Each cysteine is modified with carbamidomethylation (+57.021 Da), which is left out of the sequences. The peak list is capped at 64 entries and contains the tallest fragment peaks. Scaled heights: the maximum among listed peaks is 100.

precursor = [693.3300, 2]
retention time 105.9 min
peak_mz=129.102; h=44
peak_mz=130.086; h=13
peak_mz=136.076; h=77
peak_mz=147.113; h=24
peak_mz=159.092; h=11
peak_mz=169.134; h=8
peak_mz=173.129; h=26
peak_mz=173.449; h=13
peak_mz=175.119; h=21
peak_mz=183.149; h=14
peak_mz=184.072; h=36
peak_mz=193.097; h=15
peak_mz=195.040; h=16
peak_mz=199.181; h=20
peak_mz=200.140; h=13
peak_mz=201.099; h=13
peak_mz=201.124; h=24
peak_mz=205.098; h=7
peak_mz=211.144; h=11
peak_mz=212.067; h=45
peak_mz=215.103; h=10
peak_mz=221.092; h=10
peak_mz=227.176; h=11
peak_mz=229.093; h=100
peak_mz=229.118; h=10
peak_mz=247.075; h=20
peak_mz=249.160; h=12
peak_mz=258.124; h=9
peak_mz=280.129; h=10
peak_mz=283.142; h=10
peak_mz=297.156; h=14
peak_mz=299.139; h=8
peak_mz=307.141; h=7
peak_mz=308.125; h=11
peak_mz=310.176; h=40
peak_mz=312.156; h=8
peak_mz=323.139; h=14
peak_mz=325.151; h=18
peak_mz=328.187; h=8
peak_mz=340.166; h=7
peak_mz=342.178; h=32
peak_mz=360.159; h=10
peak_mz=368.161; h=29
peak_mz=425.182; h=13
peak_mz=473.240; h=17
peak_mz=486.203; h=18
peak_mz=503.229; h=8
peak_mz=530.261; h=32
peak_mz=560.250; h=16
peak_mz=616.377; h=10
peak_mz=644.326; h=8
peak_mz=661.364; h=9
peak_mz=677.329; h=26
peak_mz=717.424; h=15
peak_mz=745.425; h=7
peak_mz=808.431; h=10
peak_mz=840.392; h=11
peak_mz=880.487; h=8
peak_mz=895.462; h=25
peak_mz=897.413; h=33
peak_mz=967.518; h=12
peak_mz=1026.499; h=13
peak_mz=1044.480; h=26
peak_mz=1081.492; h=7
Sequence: NNLFGYFGYYK, confident
Mods: none
Calculated monoisotopic mass: 1384.6452 Da
Explained intensity: 53%
Cleavages seen: 9 of 10
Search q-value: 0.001
From protein: AlgX/AlgJ SGNH hydrolase-like domain-containing protein (HMPREF0397_1937, D5RFF2)
Residues: 275-285
Protein's organism: Fusobacterium nucleatum
Precursor neutral mass: 1384.645 Da
Residues the ladder does not order: none
Marked peaks:
y1-18	129.102
y1-17	130.086
immonium Y	136.076
y1	147.113
int. GY-28	193.097
a2	201.099
int. FG	205.098
b2-17	212.067
int. GY	221.092
b2	229.093
y2	310.176
b3-17	325.151
b3	342.178
int. FGY	368.161
int. GYFG	425.182
y3	473.240
y4	530.261
y5	677.329
y6	840.392
y7	897.413
y8	1044.480

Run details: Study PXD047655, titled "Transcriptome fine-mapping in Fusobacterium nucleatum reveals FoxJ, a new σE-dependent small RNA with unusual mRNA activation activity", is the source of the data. The sample comes from Fusobacterium nucleatum subsp. nucleatum ATCC 23726. The sample: strain: ATCC 23726; material: cells; genome: NZ_CP028109.1. Protease used: trypsin. Instrument: Orbitrap Fusion, HCD.